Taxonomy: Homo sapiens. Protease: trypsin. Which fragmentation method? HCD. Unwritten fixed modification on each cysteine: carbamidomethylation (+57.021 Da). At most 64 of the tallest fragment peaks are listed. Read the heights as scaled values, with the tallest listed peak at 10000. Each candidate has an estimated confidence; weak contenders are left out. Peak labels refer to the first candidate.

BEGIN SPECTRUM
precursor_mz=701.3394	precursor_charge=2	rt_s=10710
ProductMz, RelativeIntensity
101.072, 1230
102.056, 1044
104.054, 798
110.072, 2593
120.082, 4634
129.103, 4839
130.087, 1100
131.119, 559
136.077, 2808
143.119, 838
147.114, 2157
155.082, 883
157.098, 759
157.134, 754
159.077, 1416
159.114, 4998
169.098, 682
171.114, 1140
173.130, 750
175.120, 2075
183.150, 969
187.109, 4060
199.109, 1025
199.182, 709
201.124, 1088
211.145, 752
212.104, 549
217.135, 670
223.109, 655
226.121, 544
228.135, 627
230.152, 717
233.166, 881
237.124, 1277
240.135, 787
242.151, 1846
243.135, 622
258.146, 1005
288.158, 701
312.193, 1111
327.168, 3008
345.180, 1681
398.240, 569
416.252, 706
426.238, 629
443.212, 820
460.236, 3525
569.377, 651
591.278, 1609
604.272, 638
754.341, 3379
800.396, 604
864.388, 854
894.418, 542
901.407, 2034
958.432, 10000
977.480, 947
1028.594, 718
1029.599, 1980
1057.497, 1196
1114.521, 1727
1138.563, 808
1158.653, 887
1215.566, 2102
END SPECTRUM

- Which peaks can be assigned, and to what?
  - 104.054: immonium M
- 120.082: immonium F
- 129.103: internal-GV-CO
- 136.077: immonium Y
- 157.098: internal-GV
- 159.077: internal-TG
- 159.114: a(2)
- 169.098: b(2)-H2O
- 173.130: internal-VT-CO
- 175.120: y(1)
- 187.109: b(2)
- 201.124: internal-VT
- 240.135: internal-VTG-H2O
- 258.146: internal-VTG
- 288.158: b(3)
- 327.168: b(4)-H2O
- 345.180: b(4)
- 426.238: b(5)-H2O
- 443.212: y(4)-NH3
- 460.236: y(4)
- 591.278: y(5)
- 754.341: y(6)
- 901.407: y(7)
- 958.432: y(8)
- 1057.497: y(9)
- 1114.521: y(10)
- 1215.566: y(11)

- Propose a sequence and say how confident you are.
    SVTGVGFYMPMGR	high

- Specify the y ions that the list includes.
  y1, y4, y5, y6, y7, y8, y9, y10 and y11.

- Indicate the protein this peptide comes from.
  Protein FAM83F (FAM83F, Q8NEG4), residues 225 to 237.

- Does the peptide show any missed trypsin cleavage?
  No.